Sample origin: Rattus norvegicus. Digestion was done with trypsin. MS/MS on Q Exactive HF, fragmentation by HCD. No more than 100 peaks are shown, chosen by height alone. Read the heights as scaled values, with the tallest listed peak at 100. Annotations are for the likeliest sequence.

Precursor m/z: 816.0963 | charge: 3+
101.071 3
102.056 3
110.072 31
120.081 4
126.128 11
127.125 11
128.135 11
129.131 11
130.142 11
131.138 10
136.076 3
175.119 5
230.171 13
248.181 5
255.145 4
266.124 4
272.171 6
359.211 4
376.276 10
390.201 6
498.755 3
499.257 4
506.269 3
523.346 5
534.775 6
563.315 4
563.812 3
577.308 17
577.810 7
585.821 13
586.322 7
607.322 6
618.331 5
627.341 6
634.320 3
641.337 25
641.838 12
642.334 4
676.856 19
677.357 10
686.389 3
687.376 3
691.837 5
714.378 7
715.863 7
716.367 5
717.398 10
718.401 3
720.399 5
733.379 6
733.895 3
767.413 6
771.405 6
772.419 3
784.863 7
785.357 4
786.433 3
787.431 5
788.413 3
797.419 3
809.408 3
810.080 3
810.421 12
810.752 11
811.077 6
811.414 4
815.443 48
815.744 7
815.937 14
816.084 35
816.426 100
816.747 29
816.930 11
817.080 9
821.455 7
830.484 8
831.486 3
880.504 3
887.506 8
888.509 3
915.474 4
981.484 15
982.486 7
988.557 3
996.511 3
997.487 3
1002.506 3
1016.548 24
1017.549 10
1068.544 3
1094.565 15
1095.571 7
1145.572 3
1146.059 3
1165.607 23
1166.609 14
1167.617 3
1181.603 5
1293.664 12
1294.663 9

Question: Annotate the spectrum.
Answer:
| m/z | ion |
|---|---|
| 101.071 | imm(Q) |
| 102.056 | imm(E) |
| 110.072 | imm(H) |
| 120.081 | imm(F) |
| 126.128 | reporter |
| 127.125 | reporter |
| 128.135 | reporter |
| 129.131 | reporter |
| 130.142 | reporter |
| 131.138 | reporter |
| 175.119 | y1 |
| 230.171 | intact tag |
| 255.145 | y2-NH3 |
| 266.124 | int(HQ) |
| 272.171 | y2 |
| 359.211 | b1 |
| 506.269 | y4 |
| 577.308 | b9++ |
| 577.810 | b9++ M+1 |
| 607.322 | y5 |
| 618.331 | b4 |
| 641.337 | b10++ |
| 641.838 | b10++ M+1 |
| 676.856 | b11++ |
| 677.357 | b11++ M+1 |
| 715.863 | y12++ |
| 716.367 | y12++ M+1 |
| 717.398 | b5 |
| 718.401 | b5 M+1 |
| 720.399 | y6 |
| 810.080 | precursor-H2O+++ |
| 810.421 | precursor-NH3+++ |
| 810.752 | precursor-NH3+++ M+1 |
| 821.455 | y7 |
| 830.484 | b6 |
| 831.486 | b6 M+1 |
| 887.506 | b7 |
| 888.509 | b7 M+1 |
| 981.484 | y8 |
| 982.486 | y8 M+1 |
| 988.557 | a8 |
| 1016.548 | b8 |
| 1017.549 | b8 M+1 |
| 1094.565 | y9 |
| 1095.571 | y9 M+1 |
| 1165.607 | y10 |
| 1166.609 | y10 M+1 |
| 1167.617 | y10 M+2 |
| 1293.664 | y11 |
| 1294.663 | y11 M+1 |

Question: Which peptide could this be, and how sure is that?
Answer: (+229.16)-EATSVLGEHQALC(+57.02)TITSFPR (prob. 99%)

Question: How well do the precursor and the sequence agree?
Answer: Referenced to the computed m/z of 816.0914, the error is +6.0 ppm.